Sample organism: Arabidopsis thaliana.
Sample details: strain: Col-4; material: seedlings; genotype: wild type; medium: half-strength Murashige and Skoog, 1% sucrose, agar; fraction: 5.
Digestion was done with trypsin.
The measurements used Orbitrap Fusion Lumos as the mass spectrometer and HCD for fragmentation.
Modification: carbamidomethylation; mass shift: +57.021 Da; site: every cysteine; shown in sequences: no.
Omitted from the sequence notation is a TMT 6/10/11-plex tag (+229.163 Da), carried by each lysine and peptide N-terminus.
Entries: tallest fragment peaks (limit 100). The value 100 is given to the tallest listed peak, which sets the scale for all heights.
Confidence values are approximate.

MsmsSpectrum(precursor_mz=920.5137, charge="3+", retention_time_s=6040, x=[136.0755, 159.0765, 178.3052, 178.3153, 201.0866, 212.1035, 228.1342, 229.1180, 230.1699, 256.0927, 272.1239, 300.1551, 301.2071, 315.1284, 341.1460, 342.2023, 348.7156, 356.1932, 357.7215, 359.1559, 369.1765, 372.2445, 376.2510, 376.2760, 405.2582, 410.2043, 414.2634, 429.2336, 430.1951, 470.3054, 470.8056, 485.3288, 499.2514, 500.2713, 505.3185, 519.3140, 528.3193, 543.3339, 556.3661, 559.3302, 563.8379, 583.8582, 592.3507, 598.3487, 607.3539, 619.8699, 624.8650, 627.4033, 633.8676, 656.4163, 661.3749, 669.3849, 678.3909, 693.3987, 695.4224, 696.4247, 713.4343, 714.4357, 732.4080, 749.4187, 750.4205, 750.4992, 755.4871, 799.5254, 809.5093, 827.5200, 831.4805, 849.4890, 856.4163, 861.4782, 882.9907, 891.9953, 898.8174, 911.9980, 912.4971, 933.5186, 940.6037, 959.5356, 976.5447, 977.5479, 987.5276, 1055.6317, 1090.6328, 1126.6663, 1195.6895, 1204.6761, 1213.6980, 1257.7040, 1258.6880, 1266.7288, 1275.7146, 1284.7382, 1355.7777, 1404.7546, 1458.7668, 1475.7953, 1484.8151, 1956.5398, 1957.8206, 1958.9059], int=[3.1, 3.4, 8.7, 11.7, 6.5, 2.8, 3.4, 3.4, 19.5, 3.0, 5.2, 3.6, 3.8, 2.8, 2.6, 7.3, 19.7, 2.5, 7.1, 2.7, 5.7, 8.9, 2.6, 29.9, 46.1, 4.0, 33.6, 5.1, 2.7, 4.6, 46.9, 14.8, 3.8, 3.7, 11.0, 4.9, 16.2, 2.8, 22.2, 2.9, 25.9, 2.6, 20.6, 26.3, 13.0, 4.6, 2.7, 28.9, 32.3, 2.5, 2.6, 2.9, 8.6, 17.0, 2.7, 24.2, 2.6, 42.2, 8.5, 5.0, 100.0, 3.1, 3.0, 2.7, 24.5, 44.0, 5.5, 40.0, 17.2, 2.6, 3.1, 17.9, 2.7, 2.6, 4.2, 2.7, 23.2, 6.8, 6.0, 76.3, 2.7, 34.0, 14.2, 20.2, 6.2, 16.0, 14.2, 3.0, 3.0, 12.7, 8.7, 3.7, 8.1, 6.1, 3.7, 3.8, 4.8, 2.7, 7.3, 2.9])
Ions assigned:
- AS internal, 159.0765
- AE internal, 201.0866
- NL internal, 228.1342
- LD internal, 229.1180
- tag ion, 230.1699
- AAE internal, 272.1239
- LDA internal, 300.1551
- b1, 301.2071
- EAN internal, 315.1284
- LLD internal, 342.2023
- ANLG internal, 356.1932
- SAAE internal, 359.1559
- b2, 372.2445
- y1, 376.2760
- SLLD internal, 429.2336
- b3, 485.3288
- y2, 505.3185
- b4, 556.3661
- y3, 592.3507
- b5, 627.4033
- y4, 693.3987
- b6-H2O, 696.4247
- b6, 714.4357
- y5-H2O, 732.4080
- y5, 750.4205
- a7, 799.5254
- b7-H2O, 809.5093
- b7, 827.5200
- y6-H2O, 831.4805
- y6, 849.4890
- b8, 940.6037
- y8-H2O, 959.5356
- y8, 977.5479
- b9, 1055.6317
- y9, 1090.6328
- b10, 1126.6663
- b11-H2O, 1195.6895
- y10, 1204.6761
- b11, 1213.6980
- y11-H2O, 1257.7040
- y11-NH3, 1258.6880
- b12-H2O, 1266.7288
- y11, 1275.7146
- b12, 1284.7382
- b13, 1355.7777
- y12, 1404.7546
- y13-NH3, 1458.7668
- y13, 1475.7953
- b14, 1484.8151
Candidate sequences: {"AAIAASLLDASAAEANLGAVGTSEK": 0.99}
Precursor error: +2.7 ppm
Matched intensity: 63%
Cleavages seen: 23 of 24
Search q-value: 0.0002
From protein: Ataxin-3 homolog (At3g54130, Q9M391)
Residues: 250-274